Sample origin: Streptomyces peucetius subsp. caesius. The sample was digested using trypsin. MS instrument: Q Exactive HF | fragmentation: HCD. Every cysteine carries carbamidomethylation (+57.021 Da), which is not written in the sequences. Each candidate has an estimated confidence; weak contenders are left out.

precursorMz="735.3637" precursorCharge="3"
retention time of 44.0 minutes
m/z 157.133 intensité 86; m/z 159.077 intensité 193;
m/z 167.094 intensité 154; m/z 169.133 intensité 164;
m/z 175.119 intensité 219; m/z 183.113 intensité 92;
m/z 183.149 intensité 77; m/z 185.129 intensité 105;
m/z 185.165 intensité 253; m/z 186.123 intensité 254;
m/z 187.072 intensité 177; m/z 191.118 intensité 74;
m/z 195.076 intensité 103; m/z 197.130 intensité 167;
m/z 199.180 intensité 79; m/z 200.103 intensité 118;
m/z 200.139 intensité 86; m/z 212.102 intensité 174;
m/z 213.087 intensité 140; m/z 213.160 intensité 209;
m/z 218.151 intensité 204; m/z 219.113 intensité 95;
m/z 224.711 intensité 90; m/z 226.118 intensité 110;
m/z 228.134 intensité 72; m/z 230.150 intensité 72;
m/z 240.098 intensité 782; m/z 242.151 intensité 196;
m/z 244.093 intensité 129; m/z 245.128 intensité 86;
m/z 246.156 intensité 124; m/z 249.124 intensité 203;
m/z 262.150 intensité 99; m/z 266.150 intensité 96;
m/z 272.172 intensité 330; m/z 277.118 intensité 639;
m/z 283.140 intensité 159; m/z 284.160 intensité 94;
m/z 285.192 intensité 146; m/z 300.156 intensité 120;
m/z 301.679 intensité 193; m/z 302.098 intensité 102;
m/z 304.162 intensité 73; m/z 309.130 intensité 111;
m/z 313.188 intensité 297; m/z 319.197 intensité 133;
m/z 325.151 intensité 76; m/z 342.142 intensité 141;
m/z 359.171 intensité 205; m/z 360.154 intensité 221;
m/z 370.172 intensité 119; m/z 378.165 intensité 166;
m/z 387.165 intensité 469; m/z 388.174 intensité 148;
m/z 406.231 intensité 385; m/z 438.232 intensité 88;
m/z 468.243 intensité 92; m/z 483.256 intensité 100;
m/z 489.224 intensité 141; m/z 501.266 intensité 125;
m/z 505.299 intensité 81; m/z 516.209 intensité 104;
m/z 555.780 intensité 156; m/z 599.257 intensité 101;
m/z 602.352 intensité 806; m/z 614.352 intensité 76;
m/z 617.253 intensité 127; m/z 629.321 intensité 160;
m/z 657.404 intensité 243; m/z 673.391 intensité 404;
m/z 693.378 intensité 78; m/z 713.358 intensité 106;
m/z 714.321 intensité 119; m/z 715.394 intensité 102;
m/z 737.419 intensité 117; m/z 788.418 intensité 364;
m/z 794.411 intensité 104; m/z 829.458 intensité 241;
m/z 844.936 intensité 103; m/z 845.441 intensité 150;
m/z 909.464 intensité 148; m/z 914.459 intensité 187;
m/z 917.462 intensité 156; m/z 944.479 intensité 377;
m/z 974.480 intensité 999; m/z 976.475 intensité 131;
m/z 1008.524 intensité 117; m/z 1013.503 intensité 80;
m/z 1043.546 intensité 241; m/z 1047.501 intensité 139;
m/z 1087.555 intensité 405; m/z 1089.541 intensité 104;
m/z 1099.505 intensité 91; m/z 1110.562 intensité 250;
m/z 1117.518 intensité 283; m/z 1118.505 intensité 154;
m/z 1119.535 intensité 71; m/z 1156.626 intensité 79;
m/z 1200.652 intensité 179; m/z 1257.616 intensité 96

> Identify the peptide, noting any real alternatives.
(pyro)-QQFETSDGKLLGEDAPVSTAK
Confidence: very high

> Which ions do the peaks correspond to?
y2-H2O (200.139), a2 (212.102), y2 (218.151), b2 (240.098), internal PVS-H2O (266.150), internal PVS (284.160), internal LGE (300.156), y6 2+ (301.679), internal GED (302.098), y3 (319.197), a3 (359.171), internal FET-H2O (360.154), internal FET (378.165), b3 (387.165), y4 (406.231), y5 (505.299), b4 (516.209), b5-H2O (599.257), y6 (602.352), b5 (617.253), y7 (673.391), y14 2+ (693.378), y8 (788.418), y16 2+ (794.411), y17 2+ (844.936), y17 2+ isotope (845.441), y18 2+ (909.464), y9 (917.462), y10 (974.480), y11 (1087.555), b10-H2O (1099.505), b10 (1117.518), y12 (1200.652)

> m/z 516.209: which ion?
The peak at m/z 516.209 belongs to b4, i.e. the first 4 residues (QQFE), charge 1+.

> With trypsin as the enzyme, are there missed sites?
Missed sites: 1, after K9.